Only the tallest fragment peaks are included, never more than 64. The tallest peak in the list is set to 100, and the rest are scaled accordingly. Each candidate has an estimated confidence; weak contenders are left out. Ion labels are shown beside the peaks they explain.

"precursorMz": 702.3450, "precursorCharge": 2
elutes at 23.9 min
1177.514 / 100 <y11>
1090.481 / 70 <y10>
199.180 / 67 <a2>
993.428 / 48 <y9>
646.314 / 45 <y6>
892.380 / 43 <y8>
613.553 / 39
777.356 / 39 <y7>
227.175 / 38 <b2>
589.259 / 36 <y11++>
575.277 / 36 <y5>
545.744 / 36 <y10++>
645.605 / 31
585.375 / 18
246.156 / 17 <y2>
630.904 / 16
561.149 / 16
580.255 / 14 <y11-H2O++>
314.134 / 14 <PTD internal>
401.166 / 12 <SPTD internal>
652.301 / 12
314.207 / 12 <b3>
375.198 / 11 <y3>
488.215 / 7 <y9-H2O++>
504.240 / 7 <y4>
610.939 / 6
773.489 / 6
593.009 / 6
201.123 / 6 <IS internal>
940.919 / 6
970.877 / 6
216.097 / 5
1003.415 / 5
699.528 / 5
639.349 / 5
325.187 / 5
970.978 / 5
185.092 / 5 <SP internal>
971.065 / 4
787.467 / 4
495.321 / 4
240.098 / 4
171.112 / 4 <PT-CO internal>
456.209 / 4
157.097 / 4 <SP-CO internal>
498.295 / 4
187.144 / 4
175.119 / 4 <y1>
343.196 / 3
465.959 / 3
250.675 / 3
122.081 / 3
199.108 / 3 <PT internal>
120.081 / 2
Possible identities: {"IISPTDMAAEEAR": "99%"}
Chemical formula: C58H98N16O22S
Theoretical neutral mass: 1402.6762 Da
Mass error: -0.6 ppm
Explained intensity: 74%
Stretches of unproven order: none

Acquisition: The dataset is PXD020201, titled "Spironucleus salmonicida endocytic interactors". This one is from Spironucleus salmonicida. The sample: extract: native anti-HA co-immunoprecipitation eluate. enzyme=trypsin. Mass spectrometer used: Orbitrap Fusion Lumos.